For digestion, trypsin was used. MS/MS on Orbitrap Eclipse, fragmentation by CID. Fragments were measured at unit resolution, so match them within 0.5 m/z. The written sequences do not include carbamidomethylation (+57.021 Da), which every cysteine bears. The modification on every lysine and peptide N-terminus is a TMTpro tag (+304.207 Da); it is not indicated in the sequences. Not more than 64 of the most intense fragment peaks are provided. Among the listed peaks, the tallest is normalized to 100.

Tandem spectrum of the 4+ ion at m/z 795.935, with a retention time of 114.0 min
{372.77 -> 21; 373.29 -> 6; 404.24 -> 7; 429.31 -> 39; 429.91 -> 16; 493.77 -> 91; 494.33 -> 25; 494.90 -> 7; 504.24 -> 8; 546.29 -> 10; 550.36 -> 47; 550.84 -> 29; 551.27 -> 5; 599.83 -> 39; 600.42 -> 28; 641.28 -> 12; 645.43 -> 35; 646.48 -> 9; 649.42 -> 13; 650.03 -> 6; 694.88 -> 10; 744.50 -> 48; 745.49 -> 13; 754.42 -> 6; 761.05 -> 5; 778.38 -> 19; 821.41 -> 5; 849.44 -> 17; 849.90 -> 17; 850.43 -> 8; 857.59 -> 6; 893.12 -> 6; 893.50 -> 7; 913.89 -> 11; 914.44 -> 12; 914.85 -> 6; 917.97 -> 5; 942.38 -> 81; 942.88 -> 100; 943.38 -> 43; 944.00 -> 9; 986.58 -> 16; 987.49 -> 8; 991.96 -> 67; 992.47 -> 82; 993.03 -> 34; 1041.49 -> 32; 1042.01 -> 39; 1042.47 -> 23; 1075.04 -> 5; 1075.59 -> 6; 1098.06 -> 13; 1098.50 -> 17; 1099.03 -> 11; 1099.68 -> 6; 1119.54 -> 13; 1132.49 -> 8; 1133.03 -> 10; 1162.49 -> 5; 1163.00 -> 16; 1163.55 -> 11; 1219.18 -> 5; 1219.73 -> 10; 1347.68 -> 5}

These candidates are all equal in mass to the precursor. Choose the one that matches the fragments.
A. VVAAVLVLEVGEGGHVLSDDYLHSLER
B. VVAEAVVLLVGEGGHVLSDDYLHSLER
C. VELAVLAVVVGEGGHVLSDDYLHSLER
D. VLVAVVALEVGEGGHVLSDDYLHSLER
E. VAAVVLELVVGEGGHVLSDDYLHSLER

E, peptide VAAVVLELVVGEGGHVLSDDYLHSLER. b and y ions that find a matching peak: 19 for A, 14 for B, 17 for C, 13 for D and 24 for E.

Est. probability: 99%
Interpreted peaks:
- 372.77: b5++
- 404.24: b1
- 429.31: b6++
- 504.24: y4
- 546.29: b3
- 550.36: b8++
- 641.28: y5
- 645.43: b4
- 646.48: b4 M+1
- 694.88: y19+++
- 744.50: b5
- 745.49: b5 M+1
- 754.42: y6
- 849.44: y15++
- 857.59: b6
- 913.89: y16++
- 942.88: y17++
- 986.58: b7
- 987.49: b7 M+1
- 992.47: y18++
- 1042.01: y19++
- 1075.04: b19++
- 1098.50: y20++
- 1133.03: b20++
- 1163.00: y21++
- 1219.18: y22++
- 1347.68: y11